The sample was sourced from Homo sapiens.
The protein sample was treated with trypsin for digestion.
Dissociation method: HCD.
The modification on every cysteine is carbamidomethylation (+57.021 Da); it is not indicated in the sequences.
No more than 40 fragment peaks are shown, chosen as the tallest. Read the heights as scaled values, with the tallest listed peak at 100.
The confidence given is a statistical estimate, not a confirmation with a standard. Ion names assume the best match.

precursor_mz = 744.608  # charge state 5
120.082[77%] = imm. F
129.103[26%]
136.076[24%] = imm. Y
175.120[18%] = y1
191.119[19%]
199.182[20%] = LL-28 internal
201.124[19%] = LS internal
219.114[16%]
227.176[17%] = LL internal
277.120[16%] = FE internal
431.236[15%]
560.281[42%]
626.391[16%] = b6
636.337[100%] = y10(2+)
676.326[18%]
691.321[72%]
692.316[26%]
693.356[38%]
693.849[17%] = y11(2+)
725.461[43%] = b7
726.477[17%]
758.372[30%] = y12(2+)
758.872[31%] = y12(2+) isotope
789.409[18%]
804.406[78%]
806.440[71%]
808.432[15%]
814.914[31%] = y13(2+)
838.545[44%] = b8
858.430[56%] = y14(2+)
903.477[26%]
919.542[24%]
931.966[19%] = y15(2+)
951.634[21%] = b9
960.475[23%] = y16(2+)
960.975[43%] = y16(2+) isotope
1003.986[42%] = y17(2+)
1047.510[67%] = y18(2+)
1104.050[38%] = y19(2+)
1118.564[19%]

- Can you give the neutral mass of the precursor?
  The value is 3718.004 Da, the product of (m/z − 1.00728) and 5.

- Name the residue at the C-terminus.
  Residue: arginine (R).

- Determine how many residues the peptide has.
  The peptide is 33 residues long.

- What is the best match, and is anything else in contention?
  AVKDLVVLLFETALLSSGFSLEDPQTHSNRIYR
Match confidence: highly likely, 90%
Other possibilities: none found

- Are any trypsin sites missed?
  Yes, 2: after K3 and R30.

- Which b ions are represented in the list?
  b6, b7, b8 and b9.

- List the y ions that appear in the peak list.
  y1, y10, y11, y12, y13, y14, y15, y16, y17, y18 and y19.